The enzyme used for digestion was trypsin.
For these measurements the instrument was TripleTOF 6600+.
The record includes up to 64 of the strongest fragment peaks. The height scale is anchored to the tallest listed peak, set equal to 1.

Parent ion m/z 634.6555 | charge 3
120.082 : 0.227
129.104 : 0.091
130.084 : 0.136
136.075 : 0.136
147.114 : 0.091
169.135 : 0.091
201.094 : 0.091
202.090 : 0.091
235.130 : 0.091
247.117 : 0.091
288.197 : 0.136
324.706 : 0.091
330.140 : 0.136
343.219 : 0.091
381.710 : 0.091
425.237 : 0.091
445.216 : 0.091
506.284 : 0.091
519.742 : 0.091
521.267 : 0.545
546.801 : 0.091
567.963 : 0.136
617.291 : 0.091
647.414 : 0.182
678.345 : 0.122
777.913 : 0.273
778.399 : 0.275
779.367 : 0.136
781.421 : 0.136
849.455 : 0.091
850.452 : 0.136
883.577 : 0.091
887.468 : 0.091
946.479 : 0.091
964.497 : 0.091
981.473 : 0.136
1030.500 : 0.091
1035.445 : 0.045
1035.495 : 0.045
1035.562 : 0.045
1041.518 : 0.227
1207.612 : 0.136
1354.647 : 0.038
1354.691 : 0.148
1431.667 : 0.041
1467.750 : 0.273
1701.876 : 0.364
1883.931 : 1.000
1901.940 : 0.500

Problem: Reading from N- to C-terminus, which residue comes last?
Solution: Lysine, i.e. K.

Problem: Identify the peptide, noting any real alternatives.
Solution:
  EAFSLFDKDSDGKITTK | almost certain, 99%

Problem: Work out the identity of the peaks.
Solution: y1 = 147.114, y6 = 647.414, y8 = 849.455, y8++ = 425.237, y9 = 964.497, y10++ = 546.801, y11 = 1207.612, y12 = 1354.691, y13 = 1467.750, y14++ = 777.913, y15 = 1701.876, y15+++ = 567.963, y1-H2O = 129.104, y1-NH3 = 130.084, y9-H2O = 946.479, b3-H2O = 330.140, b9-H2O = 1035.495, immonium F = 120.082